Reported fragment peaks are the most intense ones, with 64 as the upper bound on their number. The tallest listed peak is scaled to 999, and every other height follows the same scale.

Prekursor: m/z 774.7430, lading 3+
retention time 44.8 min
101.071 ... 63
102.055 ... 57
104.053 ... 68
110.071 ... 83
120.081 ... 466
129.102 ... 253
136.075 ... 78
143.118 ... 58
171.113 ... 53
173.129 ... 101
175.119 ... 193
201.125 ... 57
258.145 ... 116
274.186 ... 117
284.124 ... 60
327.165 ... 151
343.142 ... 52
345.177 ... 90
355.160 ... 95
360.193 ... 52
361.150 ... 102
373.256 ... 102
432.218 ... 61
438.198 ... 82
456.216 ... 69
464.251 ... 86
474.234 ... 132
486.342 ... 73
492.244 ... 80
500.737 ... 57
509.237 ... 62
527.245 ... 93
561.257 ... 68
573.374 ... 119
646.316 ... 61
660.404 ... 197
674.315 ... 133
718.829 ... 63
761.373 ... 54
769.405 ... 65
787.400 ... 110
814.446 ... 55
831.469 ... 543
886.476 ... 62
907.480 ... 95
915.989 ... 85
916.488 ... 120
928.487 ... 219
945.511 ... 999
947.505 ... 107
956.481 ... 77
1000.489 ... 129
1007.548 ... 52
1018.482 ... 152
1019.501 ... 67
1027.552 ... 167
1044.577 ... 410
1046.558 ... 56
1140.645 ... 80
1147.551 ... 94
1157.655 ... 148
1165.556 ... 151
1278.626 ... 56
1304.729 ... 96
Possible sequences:
- SGISFPEGATAFLVNGNSSLVVR	high, 99%
Modified residues: none
Calculated mass: 2321.2016 Da
Error: +2.4 ppm
Share of listed intensity explained: 73%
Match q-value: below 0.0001
Source protein: Type II and III secretion system protein (Amuc_1098, B2UR39)
Protein positions: 475-497
Species: Akkermansia muciniphila
Order not fixed by the main ion series: S1-I3, P6-A11, G16-N17
Peak identities:
| m/z | ion |
|---|---|
| 945.51 | y9 |
| 831.47 | y8 |
| 120.08 | immonium F |
| 1044.58 | y10 |
| 928.49 | y9-NH3 |
| 660.40 | y6 |
| 175.12 | y1 |
| 1027.55 | y10-NH3 |
| 1018.48 | b11 |
| 327.17 | b4-H2O |
| 1165.56 | b12 |
| 1157.66 | y11 |
| 474.23 | b5-H2O |
| 916.49 | y18²⁺ M+1 |
| 573.37 | y5 |
| 274.19 | y2 |
| 258.15 | b3 |
| 373.26 | y3 |
| 173.13 | IS-CO internal |
| 1304.73 | y12 |
| 355.16 | PEGA internal |
| 907.48 | y18-NH3²⁺ |
| 1147.55 | b12-H2O |
| 527.25 | PEGATA internal |
| 345.18 | b4 |
| 464.25 | y9-H2O²⁺ |
| 915.99 | y18²⁺ |
| 1140.65 | y11-NH3 |
| 492.24 | b5 |
| 486.34 | y4 |
| 284.12 | PEG internal |
| 143.12 | GI-CO internal |
| 201.13 | IS internal |
| 102.06 | immonium E |
| 1278.63 | b13 |
| 814.45 | y8-NH3 |
| 171.11 | GI internal |

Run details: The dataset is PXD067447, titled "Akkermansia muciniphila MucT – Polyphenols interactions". This sample is of Akkermansia muciniphila ATCC BAA-835 origin. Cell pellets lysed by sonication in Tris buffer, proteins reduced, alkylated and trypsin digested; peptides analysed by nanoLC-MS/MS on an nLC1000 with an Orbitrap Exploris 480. Sample conditions: strain: MucT (ATCC BAA-835); material: cells; medium: basal medium; treatment: vehicle control; time: 12 h. Enzymatic digestion was performed using trypsin. MS/MS on Orbitrap Exploris 480, fragmentation by HCD.